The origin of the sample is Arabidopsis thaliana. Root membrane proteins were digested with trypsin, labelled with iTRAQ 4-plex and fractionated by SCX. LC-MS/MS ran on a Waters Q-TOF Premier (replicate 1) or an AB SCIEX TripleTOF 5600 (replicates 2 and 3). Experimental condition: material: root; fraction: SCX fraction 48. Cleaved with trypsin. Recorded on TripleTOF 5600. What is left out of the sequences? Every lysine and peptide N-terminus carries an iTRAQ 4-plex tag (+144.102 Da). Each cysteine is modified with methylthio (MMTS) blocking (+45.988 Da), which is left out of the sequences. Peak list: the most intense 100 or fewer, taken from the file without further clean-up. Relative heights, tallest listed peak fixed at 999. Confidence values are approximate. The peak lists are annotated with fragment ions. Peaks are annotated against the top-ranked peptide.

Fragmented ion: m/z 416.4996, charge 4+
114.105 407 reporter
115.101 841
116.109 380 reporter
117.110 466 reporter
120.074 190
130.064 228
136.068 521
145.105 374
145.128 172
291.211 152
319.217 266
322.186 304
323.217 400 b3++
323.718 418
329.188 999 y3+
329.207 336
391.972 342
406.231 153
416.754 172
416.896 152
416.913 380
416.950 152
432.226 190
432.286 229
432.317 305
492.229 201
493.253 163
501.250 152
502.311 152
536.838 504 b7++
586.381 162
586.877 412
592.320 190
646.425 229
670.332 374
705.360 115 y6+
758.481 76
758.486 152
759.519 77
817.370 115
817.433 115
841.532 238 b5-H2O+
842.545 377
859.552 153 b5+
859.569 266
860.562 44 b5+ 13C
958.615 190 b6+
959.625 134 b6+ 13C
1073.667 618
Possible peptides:
#1 KLDLTVNVYPGR	0.90
Modified residues: only the fixed ones
Elemental formula: C70[13C]6H127N19[15N]2O20
Calculated monoisotopic mass: 1661.9708 Da
Explained intensity: 29%
Bonds covered: 5 of 11
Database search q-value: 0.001
Measured neutral mass: 1661.969 Da
Residues the ladder does not order: K1-D3, L4-T5, V8-Y9, P10-R12